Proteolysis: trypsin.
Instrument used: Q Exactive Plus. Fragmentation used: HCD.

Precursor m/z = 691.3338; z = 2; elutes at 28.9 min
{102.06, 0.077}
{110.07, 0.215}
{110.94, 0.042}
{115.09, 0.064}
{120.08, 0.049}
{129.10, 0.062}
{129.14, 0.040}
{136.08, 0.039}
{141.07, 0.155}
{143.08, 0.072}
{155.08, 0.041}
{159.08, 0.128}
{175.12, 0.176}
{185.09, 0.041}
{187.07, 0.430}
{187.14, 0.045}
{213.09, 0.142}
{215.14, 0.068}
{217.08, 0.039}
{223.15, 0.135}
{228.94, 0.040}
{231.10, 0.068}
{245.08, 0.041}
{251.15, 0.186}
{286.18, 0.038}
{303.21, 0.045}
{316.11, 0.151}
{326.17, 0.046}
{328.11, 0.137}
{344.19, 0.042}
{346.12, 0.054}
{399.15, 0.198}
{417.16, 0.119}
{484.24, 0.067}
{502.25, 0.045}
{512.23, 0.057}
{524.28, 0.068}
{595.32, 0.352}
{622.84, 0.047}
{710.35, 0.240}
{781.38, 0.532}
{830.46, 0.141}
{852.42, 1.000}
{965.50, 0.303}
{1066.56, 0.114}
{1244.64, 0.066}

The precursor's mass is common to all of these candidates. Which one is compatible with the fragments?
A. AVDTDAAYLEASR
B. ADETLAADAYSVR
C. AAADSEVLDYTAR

Result: B, ADETLAADAYSVR.

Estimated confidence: firm
Annotated peaks: 102.06 -> imm(E), 115.09 -> int AA-CO, 136.08 -> imm(Y), 143.08 -> int AA, 159.08 -> a(2), 175.12 -> y(1), 187.07 -> b(2), 187.14 -> int TL-CO, 213.09 -> int ET-H2O, 215.14 -> int TL, 217.08 -> int DE-CO, 231.10 -> int ET, 245.08 -> int DE, 286.18 -> int TLA, 316.11 -> b(3), 328.11 -> int DET-H2O, 344.19 -> y(3)-NH3, 346.12 -> int DET, 399.15 -> b(4)-H2O, 417.16 -> b(4), 512.23 -> b(5)-H2O, 524.28 -> y(4), 595.32 -> y(5), 710.35 -> y(6), 781.38 -> y(7), 852.42 -> y(8), 965.50 -> y(9), 1066.56 -> y(10)